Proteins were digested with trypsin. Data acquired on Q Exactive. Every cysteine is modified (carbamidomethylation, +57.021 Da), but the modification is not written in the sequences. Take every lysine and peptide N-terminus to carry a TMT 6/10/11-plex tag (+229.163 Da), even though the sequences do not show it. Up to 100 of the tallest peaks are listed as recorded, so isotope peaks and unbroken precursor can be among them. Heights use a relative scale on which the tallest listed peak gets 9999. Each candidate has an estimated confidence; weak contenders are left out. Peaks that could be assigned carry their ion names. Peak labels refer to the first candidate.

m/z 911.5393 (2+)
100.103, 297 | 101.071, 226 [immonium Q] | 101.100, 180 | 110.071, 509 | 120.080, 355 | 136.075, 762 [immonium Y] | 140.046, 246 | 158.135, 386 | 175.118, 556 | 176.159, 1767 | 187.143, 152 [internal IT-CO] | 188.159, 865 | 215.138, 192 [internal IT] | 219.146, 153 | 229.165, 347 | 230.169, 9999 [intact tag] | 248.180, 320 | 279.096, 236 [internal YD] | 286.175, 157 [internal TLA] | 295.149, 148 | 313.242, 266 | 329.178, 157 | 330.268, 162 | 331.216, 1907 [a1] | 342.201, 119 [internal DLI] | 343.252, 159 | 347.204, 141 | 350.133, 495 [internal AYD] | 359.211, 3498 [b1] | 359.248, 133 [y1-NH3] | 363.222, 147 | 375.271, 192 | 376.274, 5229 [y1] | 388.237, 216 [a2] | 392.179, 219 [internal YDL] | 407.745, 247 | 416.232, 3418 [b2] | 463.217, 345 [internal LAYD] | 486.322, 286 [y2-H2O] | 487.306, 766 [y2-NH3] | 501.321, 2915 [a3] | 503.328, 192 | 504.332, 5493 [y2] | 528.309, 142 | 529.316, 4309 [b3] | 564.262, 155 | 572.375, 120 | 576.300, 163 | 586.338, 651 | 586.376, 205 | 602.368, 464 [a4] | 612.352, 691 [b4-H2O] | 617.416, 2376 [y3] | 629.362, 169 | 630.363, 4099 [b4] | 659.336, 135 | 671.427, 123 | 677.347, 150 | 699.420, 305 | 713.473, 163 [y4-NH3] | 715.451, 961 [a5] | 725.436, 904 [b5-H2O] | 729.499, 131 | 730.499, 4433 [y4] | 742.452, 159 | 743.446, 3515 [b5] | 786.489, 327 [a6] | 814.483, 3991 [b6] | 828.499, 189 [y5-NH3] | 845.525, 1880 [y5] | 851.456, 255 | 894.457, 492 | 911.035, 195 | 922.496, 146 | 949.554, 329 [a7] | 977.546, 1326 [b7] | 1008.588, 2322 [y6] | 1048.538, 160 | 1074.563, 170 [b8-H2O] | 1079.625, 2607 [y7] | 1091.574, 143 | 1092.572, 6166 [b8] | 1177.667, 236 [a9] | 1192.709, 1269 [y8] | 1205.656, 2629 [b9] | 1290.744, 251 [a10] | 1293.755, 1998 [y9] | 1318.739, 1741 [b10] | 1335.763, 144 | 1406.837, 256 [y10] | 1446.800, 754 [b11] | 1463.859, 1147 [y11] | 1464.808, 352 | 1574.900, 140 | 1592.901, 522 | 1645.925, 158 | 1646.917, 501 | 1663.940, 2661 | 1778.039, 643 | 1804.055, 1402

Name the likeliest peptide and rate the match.
EGITLAYDLIQK
Match probability: 99%

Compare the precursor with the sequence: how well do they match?
-0.7 ppm, based on a calculated m/z of 911.5399.

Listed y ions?
y1, y2, y3, y4, y5, y6, y7, y8, y9, y10 and y11.

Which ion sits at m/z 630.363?
The m/z 630.363 peak is b4, meaning the first 4 residues (EGIT), charge 1+.